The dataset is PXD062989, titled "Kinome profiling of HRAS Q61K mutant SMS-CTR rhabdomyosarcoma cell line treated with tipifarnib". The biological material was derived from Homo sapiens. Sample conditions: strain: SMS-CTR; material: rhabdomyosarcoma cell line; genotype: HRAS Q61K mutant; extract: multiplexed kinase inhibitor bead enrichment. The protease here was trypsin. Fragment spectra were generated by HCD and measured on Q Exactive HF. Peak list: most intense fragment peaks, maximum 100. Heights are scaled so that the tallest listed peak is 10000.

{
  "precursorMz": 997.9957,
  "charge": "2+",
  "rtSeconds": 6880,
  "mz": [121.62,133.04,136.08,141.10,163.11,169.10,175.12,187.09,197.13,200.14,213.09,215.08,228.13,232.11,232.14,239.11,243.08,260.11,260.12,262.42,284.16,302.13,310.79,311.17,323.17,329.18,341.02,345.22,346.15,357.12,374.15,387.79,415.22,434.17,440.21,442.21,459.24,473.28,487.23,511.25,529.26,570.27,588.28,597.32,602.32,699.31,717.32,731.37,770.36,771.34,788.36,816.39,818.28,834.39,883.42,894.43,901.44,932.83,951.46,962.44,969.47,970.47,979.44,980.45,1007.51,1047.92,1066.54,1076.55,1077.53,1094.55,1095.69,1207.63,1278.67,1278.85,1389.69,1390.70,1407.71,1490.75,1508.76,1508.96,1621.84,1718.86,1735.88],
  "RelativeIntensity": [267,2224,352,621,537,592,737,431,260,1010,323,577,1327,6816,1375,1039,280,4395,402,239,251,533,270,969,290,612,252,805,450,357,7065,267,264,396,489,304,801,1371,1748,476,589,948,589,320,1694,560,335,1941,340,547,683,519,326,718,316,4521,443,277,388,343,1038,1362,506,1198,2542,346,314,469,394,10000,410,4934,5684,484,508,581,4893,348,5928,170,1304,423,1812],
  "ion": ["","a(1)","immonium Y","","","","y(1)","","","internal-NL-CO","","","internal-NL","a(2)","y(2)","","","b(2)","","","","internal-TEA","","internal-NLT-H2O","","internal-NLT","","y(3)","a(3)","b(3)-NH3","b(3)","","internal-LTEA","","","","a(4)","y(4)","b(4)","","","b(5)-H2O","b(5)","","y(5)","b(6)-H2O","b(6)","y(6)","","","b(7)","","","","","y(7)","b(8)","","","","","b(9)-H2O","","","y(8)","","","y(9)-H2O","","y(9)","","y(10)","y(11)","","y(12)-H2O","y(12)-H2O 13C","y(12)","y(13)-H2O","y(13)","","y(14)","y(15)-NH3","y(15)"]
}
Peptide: C(cam)VNLTEALSLYEEQLGR (confident, 99%)
Modified residues: carbamidomethylation on C1
Molecular formula: C85H139N23O30S
Theoretical neutral mass: 1993.9779 Da
Matched intensity: 83%
Bond coverage: 15 of 16
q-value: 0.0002
Protein match: Spermine synthase (SMS, P52788)
Location: 318-334
Protein's organism: Homo sapiens
Cleavage: one end was not made by the enzyme